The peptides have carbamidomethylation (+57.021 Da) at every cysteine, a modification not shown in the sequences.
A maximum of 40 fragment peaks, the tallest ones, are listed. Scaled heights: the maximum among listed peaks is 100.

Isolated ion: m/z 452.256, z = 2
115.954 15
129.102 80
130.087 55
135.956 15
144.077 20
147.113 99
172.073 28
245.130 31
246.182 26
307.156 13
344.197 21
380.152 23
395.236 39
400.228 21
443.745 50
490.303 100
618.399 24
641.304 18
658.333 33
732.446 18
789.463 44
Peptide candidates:
1) NGNKPFVK (confident)
PTMs: none; Molecular formula: C41H66N12O11; Bonds covered: 6 of 7; Precursor neutral mass: 902.497 Da; Order taken from the database: P5-F6
Peaks accounted for: 129.102 is y1-H2O, 130.087 is y1-NH3, 144.077 is a2, 147.113 is y1, 172.073 is b2, 245.130 is int PF, 246.182 is y2, 344.197 is int PFV, 395.236 is y7^2+, 443.745 is parent-NH3^2+, 490.303 is y4, 618.399 is y5, 641.304 is b6-NH3, 658.333 is b6, 732.446 is y6, 789.463 is y7

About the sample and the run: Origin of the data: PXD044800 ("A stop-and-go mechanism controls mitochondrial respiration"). The sample derives from Saccharomyces cerevisiae. Conditions of this sample: material: mitochondria. The sample was digested using trypsin. Source instrument: Orbitrap Exploris 480.